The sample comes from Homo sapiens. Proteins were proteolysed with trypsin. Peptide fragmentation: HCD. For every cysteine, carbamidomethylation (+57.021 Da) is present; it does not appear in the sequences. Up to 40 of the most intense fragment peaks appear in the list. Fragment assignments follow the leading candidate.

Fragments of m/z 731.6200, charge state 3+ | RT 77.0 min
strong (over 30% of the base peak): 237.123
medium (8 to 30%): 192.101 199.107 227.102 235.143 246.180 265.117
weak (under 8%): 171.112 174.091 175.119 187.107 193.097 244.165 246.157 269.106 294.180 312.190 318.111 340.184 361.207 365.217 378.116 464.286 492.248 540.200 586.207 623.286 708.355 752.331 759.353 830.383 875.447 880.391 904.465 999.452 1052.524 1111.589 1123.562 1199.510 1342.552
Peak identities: {"y2 +VK": 246.180, "y3 +D": 361.207, "y4 +M": 492.248, "y5 +M": 623.286, "y6 +E": 752.331, "y7 +Q": 880.391, "y11": 1342.552, "b2 +TY": 265.117, "a2": 237.123, "internal MH": 269.106, "internal EGM": 318.111, "internal MMD": 378.116}
Call: TYEGMMHSSCQQEMMDVK selected as M+1
Chance of being right: 0.75
Competing matches: TYEGMMHSSCQ(+0.98)QEMMDVK, 0.10
Either deamidation, or the instrument picked a heavier isotope.
Source protein: Acyl-protein thioesterase 1 (LYPLA1, O75608); Species: Homo sapiens